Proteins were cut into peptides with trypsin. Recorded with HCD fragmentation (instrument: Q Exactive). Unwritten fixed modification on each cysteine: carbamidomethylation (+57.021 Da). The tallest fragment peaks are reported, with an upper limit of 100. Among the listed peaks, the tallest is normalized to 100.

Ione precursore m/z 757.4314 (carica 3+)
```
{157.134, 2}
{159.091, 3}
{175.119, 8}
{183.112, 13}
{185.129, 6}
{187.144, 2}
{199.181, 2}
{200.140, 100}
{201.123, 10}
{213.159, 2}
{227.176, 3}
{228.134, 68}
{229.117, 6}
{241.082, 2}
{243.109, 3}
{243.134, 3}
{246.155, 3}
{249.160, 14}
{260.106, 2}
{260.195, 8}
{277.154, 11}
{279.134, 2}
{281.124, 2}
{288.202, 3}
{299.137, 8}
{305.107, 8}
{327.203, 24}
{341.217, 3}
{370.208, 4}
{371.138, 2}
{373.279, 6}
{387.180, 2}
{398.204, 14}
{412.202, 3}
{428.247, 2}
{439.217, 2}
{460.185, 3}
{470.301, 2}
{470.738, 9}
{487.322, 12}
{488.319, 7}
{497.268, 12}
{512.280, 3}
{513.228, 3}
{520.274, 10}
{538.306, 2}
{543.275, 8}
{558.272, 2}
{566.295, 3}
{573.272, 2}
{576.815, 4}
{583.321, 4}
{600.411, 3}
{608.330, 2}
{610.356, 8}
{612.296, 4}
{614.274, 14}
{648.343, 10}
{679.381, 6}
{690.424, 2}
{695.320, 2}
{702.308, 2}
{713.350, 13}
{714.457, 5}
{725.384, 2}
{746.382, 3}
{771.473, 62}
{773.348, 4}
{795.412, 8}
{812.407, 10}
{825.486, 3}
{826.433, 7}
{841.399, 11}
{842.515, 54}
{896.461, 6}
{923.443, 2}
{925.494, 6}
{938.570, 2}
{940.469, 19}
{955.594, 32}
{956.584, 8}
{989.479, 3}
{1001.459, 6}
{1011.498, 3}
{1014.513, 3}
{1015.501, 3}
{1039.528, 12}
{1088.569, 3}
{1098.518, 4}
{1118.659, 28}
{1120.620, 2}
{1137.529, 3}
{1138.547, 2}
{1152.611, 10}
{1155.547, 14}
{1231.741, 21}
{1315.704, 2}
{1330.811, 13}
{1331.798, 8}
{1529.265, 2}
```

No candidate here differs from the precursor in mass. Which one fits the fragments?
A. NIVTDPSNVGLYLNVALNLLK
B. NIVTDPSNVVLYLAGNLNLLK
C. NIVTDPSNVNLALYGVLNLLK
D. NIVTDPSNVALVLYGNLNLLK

B = NIVTDPSNVVLYLAGNLNLLK.

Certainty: 0.99
Fragment matches: 157.134 (LA-CO internal) | 183.112 (VT-H2O internal) | 185.129 (LA internal) | 187.144 (y3 2+) | 199.181 (LL-CO internal) | 200.140 (a2) | 201.123 (VT internal) | 213.159 (IV internal) | 227.176 (LL internal) | 228.134 (b2) | 243.109 (AGN internal) | 249.160 (LY-CO internal) | 260.195 (y2) | 277.154 (LY internal) | 281.124 (PSN-H2O internal) | 299.137 (PSN internal) | 327.203 (b3) | 341.217 (LNL internal) | 373.279 (y3) | 398.204 (PSNV internal) | 428.247 (b4) | 470.301 (y4-NH3) | 487.322 (y4) | 497.268 (PSNVV internal) | 543.275 (b5) | 600.411 (y5) | 610.356 (PSNVVL internal) | 714.457 (y6) | 771.473 (y7) | 825.486 (y8-NH3) | 841.399 (b8) | 842.515 (y8) | 923.443 (b9-NH3) | 938.570 (y9-NH3) | 940.469 (b9) | 955.594 (y9) | 1039.528 (b10) | 1118.659 (y10) | 1152.611 (b11) | 1231.741 (y11) | 1315.704 (b12) | 1330.811 (y12)